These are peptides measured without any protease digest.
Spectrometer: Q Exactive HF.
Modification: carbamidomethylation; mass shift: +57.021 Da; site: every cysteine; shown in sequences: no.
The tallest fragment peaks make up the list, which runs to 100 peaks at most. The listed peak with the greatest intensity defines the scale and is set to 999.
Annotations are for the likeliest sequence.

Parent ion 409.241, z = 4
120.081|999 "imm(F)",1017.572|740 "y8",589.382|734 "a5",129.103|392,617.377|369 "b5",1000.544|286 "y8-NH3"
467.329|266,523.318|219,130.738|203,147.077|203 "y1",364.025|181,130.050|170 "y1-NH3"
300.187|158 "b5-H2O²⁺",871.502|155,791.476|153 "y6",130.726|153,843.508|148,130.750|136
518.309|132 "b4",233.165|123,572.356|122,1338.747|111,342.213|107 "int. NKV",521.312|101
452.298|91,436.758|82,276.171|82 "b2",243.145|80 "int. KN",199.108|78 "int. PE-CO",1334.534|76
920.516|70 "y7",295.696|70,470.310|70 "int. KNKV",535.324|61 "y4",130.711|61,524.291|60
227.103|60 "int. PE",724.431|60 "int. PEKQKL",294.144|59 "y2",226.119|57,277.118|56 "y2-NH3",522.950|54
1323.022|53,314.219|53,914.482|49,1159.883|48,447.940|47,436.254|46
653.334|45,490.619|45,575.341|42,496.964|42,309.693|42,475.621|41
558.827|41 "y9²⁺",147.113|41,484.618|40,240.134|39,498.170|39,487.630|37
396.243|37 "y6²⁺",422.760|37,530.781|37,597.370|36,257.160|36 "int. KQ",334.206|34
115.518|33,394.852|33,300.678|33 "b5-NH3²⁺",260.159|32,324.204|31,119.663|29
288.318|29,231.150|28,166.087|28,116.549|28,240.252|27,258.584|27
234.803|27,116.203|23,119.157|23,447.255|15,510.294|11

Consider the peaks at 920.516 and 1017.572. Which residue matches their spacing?
The spacing of 97.056 matches proline (P), whose residue mass is 97.053.

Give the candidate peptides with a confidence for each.
FKNKVPEKQKLFQ
Probability correct: 99%

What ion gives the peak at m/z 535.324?
mz=535.324; ion=y4; description=the last 4 residues (KLFQ), charge 1+

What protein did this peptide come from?
Putative cytochrome c oxidase subunit 7A3, mitochondrial (COX7A2P2, O60397), residues 24 to 36 (other genes whose proteins hold it: 1).

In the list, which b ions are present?
b2, b4 and b5.

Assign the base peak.
m/z 120.081, ion imm(F), the immonium ion of phenylalanine.